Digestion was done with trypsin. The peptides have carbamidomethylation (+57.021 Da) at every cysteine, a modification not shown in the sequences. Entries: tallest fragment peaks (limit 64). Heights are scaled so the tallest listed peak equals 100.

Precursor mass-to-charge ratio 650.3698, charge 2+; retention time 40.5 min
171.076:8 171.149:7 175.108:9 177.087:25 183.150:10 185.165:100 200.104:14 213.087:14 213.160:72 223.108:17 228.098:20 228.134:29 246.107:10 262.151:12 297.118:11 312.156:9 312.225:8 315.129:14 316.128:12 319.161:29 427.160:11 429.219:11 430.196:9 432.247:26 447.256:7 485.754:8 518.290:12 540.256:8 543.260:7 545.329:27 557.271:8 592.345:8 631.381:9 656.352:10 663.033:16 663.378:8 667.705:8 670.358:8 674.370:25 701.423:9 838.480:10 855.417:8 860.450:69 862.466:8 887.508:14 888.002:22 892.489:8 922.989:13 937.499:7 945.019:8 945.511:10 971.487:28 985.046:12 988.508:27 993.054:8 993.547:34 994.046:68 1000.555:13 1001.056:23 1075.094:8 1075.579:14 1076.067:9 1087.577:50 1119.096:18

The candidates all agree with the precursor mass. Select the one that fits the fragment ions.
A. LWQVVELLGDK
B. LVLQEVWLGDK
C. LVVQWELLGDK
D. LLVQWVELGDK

C, sequence LVVQWELLGDK.

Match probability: 99%
Annotated peaks: 185.165 is a2+; 213.160 is b2+; 860.450 is y7+; 1087.577 is y9+; 228.134 is internal-VQ; 319.161 is y3+; 971.487 is y8-NH3+; 988.508 is y8+; 545.329 is y5+; 432.247 is y4+; 674.370 is y6+; 316.128 is internal-WE; 312.225 is b3+; 485.754 is y8-H2O++; 557.271 is internal-QWEL